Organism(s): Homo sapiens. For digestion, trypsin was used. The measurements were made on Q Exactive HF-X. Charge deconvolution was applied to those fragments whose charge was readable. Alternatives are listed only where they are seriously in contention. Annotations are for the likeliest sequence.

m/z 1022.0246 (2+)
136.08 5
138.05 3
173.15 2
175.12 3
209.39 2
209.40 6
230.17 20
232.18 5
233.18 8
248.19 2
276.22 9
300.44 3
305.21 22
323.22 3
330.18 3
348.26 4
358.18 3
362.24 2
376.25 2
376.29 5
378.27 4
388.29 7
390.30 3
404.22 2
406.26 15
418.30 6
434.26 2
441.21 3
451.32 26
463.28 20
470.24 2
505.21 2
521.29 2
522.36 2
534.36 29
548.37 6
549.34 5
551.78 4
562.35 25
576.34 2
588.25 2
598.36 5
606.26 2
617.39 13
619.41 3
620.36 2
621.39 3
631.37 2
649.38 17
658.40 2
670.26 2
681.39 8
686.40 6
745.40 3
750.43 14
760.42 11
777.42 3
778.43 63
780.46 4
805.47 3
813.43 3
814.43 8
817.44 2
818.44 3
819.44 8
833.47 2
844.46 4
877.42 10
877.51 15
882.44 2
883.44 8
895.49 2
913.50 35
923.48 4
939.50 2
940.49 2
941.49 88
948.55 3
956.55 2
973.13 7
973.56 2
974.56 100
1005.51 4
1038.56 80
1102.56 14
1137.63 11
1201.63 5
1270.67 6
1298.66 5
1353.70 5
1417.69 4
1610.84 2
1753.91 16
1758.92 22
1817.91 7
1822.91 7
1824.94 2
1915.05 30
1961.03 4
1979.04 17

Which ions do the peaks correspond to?
136.08	immonium Y
305.21	intact tag
358.18	int. YPP
378.27	a1+
406.26	b1+
451.32	y1+
463.28	b2+
505.21	int. PPYM[Oxidation]
534.36	a3+
551.78	y6++
562.35	b3+
598.36	y2+
621.39	a4+
631.37	b4-H2O+
649.38	b4+
681.39	y3-CH4SO+
745.40	y3+
750.43	a5+
760.42	b5-H2O+
778.43	b5+
844.46	y4-CH4SO+
913.50	a6+
923.48	b6-H2O+
941.49	b6+
1005.51	y5+
1038.56	y6-CH4SO+
1102.56	y6+
1201.63	y7-CH4SO+
1270.67	a9+
1298.66	b9+
1417.69	y9-CH4SO+

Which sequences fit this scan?
  [TMTpro]-TGVSEYPPYM[Oxidation]M[Oxidation]K[TMTpro]: very strong, 99%

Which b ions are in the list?
b1, b2, b3, b4, b5, b6 and b9.

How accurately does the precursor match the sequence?
The computed m/z is 1022.0248; the error is therefore -0.2 ppm.

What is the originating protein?
Fibronectin type III and SPRY domain-containing protein 2 (FSD2, A1L4K1), residues 98 to 109.